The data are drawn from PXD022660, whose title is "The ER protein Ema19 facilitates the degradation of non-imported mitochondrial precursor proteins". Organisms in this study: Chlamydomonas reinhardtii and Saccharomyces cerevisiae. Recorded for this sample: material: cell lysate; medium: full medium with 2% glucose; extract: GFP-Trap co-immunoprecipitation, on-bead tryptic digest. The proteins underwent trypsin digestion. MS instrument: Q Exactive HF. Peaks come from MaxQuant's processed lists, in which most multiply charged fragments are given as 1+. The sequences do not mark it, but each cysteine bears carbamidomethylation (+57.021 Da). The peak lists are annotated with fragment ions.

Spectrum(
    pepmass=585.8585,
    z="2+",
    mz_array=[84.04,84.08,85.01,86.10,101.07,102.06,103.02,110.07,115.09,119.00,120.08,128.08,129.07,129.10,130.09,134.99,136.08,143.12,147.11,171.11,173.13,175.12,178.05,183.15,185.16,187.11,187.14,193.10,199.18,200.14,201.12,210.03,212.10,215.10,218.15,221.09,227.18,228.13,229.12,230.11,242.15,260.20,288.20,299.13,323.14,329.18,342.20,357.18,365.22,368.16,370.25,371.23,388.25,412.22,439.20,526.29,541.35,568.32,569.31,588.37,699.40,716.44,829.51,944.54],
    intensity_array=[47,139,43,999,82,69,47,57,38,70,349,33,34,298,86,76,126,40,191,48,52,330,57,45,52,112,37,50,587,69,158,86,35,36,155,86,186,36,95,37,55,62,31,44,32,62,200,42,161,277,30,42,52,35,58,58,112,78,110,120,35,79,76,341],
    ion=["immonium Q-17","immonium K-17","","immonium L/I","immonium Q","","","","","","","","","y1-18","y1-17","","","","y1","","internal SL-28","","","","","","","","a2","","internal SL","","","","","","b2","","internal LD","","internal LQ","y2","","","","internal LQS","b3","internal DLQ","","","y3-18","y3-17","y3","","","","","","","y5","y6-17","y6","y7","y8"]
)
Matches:
1. LLDLQSLQLK: 0.99
Chemical formula: C53H95N13O16
Precursor error: +0.4 ppm
Matched intensity: 56%
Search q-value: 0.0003
Organism: Saccharomyces cerevisiae
Order not shown by the fragments: S6-L7